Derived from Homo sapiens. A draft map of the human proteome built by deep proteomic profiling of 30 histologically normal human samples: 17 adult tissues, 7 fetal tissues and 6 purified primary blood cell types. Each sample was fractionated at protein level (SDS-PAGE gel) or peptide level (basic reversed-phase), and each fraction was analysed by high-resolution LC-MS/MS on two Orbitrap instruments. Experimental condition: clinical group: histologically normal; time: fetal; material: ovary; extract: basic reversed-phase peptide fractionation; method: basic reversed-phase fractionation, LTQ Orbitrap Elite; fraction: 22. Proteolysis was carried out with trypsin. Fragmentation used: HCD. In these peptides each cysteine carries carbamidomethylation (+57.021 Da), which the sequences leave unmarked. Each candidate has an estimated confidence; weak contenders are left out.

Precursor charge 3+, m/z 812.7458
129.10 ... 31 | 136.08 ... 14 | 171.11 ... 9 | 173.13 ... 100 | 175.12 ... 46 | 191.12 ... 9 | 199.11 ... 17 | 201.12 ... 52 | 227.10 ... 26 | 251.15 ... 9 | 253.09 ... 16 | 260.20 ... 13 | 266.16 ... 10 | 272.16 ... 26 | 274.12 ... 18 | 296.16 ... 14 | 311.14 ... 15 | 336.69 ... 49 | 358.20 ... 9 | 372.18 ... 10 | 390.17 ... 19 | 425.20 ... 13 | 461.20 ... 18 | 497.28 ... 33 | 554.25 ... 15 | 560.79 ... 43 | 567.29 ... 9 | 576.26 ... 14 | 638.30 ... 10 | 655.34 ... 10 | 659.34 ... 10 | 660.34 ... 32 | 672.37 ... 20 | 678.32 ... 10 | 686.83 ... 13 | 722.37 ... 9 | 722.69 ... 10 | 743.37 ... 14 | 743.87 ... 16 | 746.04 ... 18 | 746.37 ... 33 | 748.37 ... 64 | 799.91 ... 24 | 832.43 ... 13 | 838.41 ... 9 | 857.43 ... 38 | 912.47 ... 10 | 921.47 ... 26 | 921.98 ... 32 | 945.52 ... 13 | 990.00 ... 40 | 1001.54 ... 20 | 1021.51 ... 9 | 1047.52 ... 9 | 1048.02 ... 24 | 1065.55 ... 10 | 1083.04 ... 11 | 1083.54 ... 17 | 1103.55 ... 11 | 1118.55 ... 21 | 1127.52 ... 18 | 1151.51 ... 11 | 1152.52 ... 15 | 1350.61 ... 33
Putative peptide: SIAADHKDLIHDVSFDFHGRR
Assignment confidence: 0.99
PTMs: none; Chemical formula: C107H162N34O32; Calculated monoisotopic mass: 2435.2094 Da; Share of listed intensity explained: 51%; Bonds covered: 12 of 20; Organism: Homo sapiens; Observed mass: 2435.216 Da; Residues whose order the peaks leave open: S1-I2, H11-D12, V13-D16, F17-R20
Annotation:
ion	m/z
y1	175.12
y5	672.37
y5 2+	336.69
y9 2+	560.79
y11 2+	686.83
y12 2+	743.37
y13 2+	799.91
y14 2+	857.43
y15 2+	921.47
y16 2+	990.00
y17 2+	1047.52
y18 2+	1083.04
y19 2+	1118.55
y19 3+	746.04
b2	201.12
b3	272.16
b8	838.41
y5-NH3	655.34
y11-NH3 2+	678.32
y15-H2O 2+	912.47
a2	173.13
int IH	251.15
int DH	253.09
int HK	266.16
y12 2+ isotope	743.87
y15 2+ isotope	921.98
y18 2+ isotope	1083.54